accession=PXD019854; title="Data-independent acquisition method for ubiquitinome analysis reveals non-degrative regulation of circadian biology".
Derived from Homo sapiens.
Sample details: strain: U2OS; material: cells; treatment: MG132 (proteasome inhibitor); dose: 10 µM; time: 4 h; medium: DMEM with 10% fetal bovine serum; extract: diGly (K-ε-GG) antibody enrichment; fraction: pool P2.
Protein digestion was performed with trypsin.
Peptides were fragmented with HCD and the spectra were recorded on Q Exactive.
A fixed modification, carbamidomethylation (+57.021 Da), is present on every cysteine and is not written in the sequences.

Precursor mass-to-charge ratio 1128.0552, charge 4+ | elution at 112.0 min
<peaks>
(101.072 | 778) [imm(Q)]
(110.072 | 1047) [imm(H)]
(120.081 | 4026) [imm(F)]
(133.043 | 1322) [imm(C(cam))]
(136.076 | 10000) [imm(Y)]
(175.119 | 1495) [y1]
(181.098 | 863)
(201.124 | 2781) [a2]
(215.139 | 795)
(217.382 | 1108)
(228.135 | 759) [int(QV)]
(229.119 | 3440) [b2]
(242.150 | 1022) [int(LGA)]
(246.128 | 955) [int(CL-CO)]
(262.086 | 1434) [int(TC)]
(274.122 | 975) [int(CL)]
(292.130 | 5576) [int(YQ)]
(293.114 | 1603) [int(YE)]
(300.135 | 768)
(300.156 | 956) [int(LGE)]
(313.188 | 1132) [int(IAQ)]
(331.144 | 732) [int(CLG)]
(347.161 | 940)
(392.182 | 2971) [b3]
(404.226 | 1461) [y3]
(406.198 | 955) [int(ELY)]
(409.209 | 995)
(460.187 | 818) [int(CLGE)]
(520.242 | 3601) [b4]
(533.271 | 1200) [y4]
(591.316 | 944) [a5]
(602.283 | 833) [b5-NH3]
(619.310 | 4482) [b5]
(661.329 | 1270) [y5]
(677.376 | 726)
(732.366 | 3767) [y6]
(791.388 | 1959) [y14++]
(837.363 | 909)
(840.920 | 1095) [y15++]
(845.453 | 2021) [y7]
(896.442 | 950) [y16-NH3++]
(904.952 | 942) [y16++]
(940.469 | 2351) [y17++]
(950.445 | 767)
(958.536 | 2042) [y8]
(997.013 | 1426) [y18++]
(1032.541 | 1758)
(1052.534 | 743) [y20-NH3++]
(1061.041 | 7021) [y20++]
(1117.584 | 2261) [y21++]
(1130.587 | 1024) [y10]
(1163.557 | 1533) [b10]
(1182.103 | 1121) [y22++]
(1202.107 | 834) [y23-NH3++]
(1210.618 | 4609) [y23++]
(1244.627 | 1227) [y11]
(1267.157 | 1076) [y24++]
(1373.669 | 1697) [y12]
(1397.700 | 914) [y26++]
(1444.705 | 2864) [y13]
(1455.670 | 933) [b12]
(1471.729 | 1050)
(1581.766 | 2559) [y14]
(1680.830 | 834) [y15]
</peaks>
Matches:
- DLYQVSNTELYEIFTCLGELGAIAQVHAENGDIIAQEQTR [0.99]
Error: +2.5 ppm; Share of listed intensity explained: 91%; Bonds covered: 28 of 39; Protein: Dihydropyrimidinase-related protein 3 (DPYSL3, Q14195); Residues: 172-211; Observed mass: 4508.192 Da